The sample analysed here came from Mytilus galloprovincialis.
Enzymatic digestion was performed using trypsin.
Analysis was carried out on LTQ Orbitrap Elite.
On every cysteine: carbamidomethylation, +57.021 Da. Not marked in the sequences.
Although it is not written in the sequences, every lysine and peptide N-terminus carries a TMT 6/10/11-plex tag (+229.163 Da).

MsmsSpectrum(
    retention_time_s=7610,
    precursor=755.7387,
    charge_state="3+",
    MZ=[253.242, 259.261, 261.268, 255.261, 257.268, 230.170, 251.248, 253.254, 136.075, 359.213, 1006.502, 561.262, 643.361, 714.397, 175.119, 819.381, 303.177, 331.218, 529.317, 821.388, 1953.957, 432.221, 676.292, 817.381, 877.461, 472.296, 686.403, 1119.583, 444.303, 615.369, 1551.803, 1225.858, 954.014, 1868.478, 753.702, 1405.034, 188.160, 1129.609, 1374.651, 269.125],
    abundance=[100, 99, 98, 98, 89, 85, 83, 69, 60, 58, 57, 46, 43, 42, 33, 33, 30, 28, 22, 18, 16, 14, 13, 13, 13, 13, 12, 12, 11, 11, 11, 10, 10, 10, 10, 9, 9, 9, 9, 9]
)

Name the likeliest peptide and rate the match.
EIGNAYEILKDEEQR
Certainty: near certain

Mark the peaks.
136.075 -> imm Y, 175.119 -> y1, 230.170 -> intact tag, 303.177 -> y2, 331.218 -> a1, 359.213 -> b1, 432.221 -> y3, 444.303 -> a2, 472.296 -> b2, 529.317 -> b3, 561.262 -> y4, 615.369 -> a4, 643.361 -> b4, 676.292 -> y5, 686.403 -> a5, 714.397 -> b5, 877.461 -> b6, 954.014 -> y14²⁺, 1006.502 -> b7, 1119.583 -> b8, 1129.609 -> y7-NH3